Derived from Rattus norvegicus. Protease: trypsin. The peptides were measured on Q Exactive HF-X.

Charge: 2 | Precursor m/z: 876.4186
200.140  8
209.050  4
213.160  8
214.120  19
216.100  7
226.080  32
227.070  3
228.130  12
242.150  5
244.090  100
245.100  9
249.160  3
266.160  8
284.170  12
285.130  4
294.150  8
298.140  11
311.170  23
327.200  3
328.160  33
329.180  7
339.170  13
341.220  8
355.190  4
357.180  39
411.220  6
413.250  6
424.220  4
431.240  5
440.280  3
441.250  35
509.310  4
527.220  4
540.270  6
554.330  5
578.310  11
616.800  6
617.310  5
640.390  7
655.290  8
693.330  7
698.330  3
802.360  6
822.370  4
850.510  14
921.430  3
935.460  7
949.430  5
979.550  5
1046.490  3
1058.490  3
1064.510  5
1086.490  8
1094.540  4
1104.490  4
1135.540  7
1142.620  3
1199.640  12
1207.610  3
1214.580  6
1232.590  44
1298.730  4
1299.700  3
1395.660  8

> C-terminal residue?
Lysine (K)

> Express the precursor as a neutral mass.
1750.823 Da, from (m/z − 1.00728) × 2.

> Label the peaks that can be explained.
y2 = 284.17, y3 = 431.24, y4 = 578.31, y5 = 693.33, y6 = 822.37, y7 = 935.46, y8 = 1064.51, y9 = 1135.54, y10 = 1232.59, y10^2 = 616.80, y11 = 1395.66, y11^2 = 698.33, b2 = 244.09, b3 = 357.18, y2-H2O = 266.16, y8-H2O = 1046.49, y10-H2O = 1214.58, b2-H2O = 226.08, b2-NH3 = 227.07, b3-H2O = 339.17, a2 = 216.10, a3 = 329.18, PAE internal = 298.14, PAEL internal = 411.22, PAELED internal = 655.29

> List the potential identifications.
ENIYPAELEDFFHK
Match confidence: 0.99

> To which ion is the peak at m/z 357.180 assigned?
The ion b3 gives the peak at m/z 357.180; it corresponds to the first 3 residues (ENI), charge 1+.

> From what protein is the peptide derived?
Medium-chain acyl-CoA ligase ACSF2, mitochondrial (Acsf2, Q499N5), residues 518 to 531 (other genes whose proteins hold it: 1).

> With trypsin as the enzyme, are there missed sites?
No missed sites.